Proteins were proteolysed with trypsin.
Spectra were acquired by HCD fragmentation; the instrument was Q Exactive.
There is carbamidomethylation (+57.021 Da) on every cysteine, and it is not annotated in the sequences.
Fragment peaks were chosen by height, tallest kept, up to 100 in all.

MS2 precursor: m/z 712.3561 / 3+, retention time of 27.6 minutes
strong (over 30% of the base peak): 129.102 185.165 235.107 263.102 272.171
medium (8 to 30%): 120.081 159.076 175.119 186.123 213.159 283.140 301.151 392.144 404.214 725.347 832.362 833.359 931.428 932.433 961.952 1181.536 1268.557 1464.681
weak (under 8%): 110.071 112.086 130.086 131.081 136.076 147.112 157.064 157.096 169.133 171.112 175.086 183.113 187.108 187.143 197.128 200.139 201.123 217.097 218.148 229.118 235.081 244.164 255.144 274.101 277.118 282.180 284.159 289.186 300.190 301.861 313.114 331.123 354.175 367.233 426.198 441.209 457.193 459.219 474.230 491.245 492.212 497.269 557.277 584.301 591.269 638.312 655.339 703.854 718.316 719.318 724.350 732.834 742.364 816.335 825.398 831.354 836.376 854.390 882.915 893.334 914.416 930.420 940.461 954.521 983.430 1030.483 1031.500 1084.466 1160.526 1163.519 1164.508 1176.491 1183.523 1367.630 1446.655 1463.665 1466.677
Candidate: LVSADGKPVSPTEESFSN[+0.9840]AAK
Reliability: 0.99
Theoretical neutral mass: 2134.0430 Da
Error: +1.6 ppm
Intensity explained: 44%
Order not shown by the fragments: L1-V2, G6-K7
Interpreted peaks:
Imm-F	120.081
y(1)-H2O	129.102
y(1)-NH3	130.086
y(1)	147.112
a(2)	185.165
y(2)-H2O	200.139
y(2)-NH3	201.123
b(2)	213.159
y(2)	218.148
internal SAD	274.101
b(3)-H2O	282.180
internal PVS	284.159
y(3)	289.186
b(3)	300.190
internal DGK	301.151
internal SADG	331.123
y(7)-H2O²⁺	354.175
y(4)	404.214
internal PTEE	457.193
y(5)	491.245
y(9)²⁺	492.212
y(11)²⁺	591.269
y(6)	638.312
y(7)	725.347
y(14)²⁺	732.834
y(16)²⁺	825.398
y(8)-H2O	836.376
y(8)	854.390
y(17)²⁺	882.915
b(10)	954.521
y(19)²⁺	961.952
y(9)	983.430
y(10)	1084.466
y(11)-H2O	1163.519
y(11)-NH3	1164.508
y(11)	1181.536
y(12)	1268.557
y(13)	1367.630
y(14)-H2O	1446.655
y(14)	1464.681